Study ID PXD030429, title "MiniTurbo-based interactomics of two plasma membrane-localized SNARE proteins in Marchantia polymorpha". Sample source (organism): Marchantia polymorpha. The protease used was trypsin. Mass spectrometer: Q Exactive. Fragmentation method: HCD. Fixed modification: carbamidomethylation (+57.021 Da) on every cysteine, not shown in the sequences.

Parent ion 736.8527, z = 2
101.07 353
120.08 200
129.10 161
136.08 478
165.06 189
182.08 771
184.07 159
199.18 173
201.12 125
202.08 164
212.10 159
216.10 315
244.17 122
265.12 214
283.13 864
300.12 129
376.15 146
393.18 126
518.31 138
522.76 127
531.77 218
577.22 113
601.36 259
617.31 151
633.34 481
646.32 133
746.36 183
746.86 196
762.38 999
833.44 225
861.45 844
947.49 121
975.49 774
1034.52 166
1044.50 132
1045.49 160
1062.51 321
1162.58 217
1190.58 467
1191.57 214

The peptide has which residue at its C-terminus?
Y = tyrosine.

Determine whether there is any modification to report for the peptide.
No, there is none to report.

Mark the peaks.
y1 +Y 182.08
y2 +T 283.13
b4 518.31
b5 +D 633.34
b6 +E 762.38
b7 +V 861.45
b8 +N 975.49
b9 +S 1062.51
b9^2+ 531.77
b10 +Q 1190.58
b11^2+ +T 646.32
y2-H2O 265.12
y3-H2O 393.18
b9-NH3 1045.49
b9-H2O^2+ 522.76
int NS-H2O 184.07
int NS 202.08
int SQ 216.10
imm(Q) 101.07
imm(F) 120.08
imm(Y) 136.08

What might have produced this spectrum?
RLTFDEVNSQTY
How sure: 99%

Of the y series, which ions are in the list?
y1 and y2.

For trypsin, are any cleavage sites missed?
The count is 1, after R1.